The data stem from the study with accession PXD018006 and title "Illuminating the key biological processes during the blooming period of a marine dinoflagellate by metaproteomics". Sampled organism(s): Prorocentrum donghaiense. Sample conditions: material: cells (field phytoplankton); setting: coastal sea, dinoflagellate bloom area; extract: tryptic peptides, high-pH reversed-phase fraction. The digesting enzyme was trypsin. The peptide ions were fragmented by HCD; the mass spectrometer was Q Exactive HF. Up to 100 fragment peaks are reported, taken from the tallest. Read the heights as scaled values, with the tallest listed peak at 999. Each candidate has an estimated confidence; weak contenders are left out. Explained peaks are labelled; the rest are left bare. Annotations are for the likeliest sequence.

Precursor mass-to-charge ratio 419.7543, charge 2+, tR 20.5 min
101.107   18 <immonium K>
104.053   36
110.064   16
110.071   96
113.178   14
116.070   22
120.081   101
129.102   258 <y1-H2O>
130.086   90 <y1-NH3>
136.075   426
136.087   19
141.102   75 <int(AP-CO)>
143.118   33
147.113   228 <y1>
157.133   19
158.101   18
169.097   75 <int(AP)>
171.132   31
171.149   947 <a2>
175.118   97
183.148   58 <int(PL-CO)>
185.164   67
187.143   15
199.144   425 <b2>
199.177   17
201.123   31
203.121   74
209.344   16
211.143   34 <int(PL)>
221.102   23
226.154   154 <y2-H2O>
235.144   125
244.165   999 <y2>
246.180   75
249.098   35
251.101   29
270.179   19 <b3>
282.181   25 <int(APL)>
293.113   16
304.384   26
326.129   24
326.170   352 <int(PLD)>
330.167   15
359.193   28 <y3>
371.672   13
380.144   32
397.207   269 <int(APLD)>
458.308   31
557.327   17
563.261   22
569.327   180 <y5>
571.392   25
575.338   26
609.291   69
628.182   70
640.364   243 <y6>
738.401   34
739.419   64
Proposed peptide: VVAPLDPK
Confidence in the match: confident, 98%
Competing matches: none in contention
Calculated mass: 837.4960 Da
Precursor error: -2.3 ppm
Bonds covered: 5 of 7